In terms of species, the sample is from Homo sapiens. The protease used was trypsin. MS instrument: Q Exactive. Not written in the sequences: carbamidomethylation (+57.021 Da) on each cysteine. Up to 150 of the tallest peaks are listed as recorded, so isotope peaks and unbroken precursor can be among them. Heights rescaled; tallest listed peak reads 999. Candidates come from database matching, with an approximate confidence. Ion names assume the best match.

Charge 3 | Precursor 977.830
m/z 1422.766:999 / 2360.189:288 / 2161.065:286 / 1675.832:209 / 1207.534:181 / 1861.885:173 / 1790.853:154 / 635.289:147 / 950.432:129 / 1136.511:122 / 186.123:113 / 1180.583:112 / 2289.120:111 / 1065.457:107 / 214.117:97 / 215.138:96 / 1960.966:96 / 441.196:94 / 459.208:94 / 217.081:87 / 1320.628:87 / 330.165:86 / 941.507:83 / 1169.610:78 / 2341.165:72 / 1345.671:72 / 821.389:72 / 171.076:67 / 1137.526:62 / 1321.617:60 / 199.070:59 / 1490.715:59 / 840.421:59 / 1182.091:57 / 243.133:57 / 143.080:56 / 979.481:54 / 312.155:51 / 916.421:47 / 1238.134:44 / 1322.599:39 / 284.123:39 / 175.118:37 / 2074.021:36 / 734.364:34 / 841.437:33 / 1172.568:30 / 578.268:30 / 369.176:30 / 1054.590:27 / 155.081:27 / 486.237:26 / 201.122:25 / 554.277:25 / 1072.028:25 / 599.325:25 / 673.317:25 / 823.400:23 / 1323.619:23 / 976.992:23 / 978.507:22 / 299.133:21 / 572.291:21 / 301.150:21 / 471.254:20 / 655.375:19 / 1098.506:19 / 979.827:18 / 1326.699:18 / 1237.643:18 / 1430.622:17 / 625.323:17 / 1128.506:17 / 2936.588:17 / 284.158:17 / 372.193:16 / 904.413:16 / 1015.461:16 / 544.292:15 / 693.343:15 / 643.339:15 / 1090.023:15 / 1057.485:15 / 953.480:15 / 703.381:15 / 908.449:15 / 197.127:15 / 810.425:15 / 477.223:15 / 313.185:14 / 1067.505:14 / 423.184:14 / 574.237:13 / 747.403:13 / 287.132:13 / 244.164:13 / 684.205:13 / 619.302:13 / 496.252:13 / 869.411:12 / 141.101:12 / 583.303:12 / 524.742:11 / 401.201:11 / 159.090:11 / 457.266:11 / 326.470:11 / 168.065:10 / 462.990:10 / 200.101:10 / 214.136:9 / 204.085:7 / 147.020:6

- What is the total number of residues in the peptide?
  It contains 29 residues.

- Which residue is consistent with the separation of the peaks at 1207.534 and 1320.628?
  Subtraction gives 113.094, which matches the residue mass of leucine or isoleucine (L/I) (113.084).

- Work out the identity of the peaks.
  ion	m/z
y24	2360.19
y22	2161.07
y17	1675.83
y12	1207.53
y19	1861.89
y18	1790.85
y6	635.29
y9	950.43
y11	1136.51
int GK	186.12
y24++	1180.58
y23	2289.12
y10	1065.46
a2	215.14
y20	1960.97
b4-H2O	441.20
b4	459.21
int SE	217.08
y13	1320.63
b3	330.17
y8	821.39
int SE-H2O	199.07
y15	1490.72
b8-H2O	840.42
b2	243.13
int AA	143.08
b3-H2O	312.16
y1	175.12
y21	2074.02
y7	734.36
y5	578.27
int LS	201.12
b5-H2O	554.28
y22-H2O++	1072.03
b5	572.29
int N[+0.9840]GK	301.15
b6-H2O	625.32
a5	544.29
b9-H2O	953.48
y4	477.22
int IAQ	313.19
int AQS	287.13
int SEIA	401.20
int AQ	200.10

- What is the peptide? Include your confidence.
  {"ELSEIAQSIVAN[+0.9840]GKGILAADESVGTMGNR": "95%"}

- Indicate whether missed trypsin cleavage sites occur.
  The peptide has 1, after K14.

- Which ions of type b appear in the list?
  b2, b3, b4 and b5.

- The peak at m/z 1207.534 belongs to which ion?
  m/z 1207.534 is due to y12, that is, the last 12 residues (AADESVGTMGNR), charge 1+.

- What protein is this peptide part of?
  Fructose-bisphosphate aldolase B (ALDOB, P05062), residues 15 to 43.